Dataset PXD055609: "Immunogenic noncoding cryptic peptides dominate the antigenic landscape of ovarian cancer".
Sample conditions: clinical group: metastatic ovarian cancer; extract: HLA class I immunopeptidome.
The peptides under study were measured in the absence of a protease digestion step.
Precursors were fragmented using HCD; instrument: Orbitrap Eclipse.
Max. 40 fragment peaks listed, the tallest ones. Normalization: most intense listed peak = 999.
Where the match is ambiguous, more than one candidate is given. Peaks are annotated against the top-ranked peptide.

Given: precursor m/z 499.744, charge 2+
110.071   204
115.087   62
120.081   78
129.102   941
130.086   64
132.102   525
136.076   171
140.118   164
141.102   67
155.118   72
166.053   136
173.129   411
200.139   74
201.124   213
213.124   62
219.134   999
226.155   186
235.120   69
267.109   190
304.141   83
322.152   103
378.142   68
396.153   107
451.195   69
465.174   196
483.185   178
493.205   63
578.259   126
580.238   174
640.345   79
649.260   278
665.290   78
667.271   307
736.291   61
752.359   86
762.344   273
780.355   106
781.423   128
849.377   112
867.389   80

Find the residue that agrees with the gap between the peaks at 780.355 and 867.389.
Gap of 87.034 observed, consistent with residue mass 87.032 for serine (S).

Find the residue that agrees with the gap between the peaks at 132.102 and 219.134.
A residue mass of 87.032, that of serine (S), matches the observed gap of 87.032.

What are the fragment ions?
ion	m/z
y1	132.102
y2	219.134
b3	322.152
b4	451.195
b5	580.238
b6	667.271
b7	780.355
b8	867.389
y2-18	201.124
b3-18	304.141
b6-18	649.260
b7-18	762.344
b8-18	849.377
a7	752.359
internal PH	235.120
internal HE	267.109
internal HEE-18	378.142
internal HEE	396.153
internal HEES	483.185
internal PHEE	493.205
Imm-H	110.071

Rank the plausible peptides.
SPHEESISL (99%)